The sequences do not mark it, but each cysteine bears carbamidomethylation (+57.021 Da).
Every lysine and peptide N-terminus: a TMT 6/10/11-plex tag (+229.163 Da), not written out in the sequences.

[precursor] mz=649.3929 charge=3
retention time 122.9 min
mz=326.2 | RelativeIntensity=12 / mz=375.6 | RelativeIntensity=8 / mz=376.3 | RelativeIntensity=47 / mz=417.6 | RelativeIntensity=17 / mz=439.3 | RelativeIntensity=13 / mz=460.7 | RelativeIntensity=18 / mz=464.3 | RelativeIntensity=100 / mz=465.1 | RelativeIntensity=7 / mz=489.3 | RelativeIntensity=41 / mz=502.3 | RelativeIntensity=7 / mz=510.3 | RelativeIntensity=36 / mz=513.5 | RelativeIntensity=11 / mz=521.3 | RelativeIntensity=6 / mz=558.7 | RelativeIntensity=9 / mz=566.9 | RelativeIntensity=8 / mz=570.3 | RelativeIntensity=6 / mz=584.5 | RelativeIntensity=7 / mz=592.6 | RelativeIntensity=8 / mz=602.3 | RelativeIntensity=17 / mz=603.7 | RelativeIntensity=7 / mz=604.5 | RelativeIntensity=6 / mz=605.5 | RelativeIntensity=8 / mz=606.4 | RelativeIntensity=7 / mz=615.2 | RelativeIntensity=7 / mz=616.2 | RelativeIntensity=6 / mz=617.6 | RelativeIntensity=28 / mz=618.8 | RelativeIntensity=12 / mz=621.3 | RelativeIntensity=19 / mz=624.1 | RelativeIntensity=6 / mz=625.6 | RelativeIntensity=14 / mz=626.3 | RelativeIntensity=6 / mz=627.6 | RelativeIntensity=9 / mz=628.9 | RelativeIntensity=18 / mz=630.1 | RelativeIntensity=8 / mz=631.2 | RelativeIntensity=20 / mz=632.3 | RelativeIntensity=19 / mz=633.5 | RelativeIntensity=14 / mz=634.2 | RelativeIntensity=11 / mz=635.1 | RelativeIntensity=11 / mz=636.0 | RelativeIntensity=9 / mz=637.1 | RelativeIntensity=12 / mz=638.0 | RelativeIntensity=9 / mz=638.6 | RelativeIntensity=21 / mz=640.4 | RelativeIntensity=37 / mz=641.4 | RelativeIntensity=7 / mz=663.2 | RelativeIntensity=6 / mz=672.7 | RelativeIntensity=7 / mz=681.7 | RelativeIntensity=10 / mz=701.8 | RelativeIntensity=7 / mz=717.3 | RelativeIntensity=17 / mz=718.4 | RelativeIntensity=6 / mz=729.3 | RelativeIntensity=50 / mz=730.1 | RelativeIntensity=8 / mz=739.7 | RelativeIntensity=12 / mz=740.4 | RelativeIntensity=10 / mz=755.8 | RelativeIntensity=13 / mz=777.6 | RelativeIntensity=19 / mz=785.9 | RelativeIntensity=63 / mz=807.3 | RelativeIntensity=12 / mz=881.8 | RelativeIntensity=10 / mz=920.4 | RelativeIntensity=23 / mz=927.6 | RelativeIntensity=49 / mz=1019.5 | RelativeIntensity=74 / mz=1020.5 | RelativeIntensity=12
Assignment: GIDYEIVPIN[Deamidated]LIK
Confidence in the match: firm
Chemical formula: C86[13C]8H154N16[15N]2O25
Monoisotopic mass: 1945.1542 Da
Matched intensity: 53%
Protein: Maleylacetoacetate isomerase (Gstz1, Q9WVL0)
Position in protein: 28-40
Precursor neutral mass: 1945.157 Da
Order not shown by the fragments: G1-Y4
Peak annotations:
| m/z | ion |
|---|---|
| 376.3 | y1 |
| 460.7 | b6^2 |
| 464.3 | y6^2 |
| 489.3 | y2 |
| 510.3 | b7^2 |
| 558.7 | b8^2 |
| 570.3 | y8^2 |
| 602.3 | y3 |
| 635.1 | y9^2 |
| 672.7 | b10^2 |
| 717.3 | y4 |
| 718.4 | y4 13C |
| 729.3 | b11^2 |
| 785.9 | b12^2 |
| 807.3 | b5 |
| 920.4 | b6 |
| 927.6 | y6 |
| 1019.5 | b7 |
| 1020.5 | b7 13C |

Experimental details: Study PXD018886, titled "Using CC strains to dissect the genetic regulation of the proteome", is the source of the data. Species of origin: Mus musculus. Experimental condition: material: liver; strain: Collaborative Cross inbred strains (mixed); mixed: 10 Collaborative Cross mice of both sexes plus pooled reference channel. Proteolysis was carried out with trypsin. Note that the data were acquired on Orbitrap Fusion Lumos with CID fragmentation. Fragment m/z values are accurate only to about 0.5.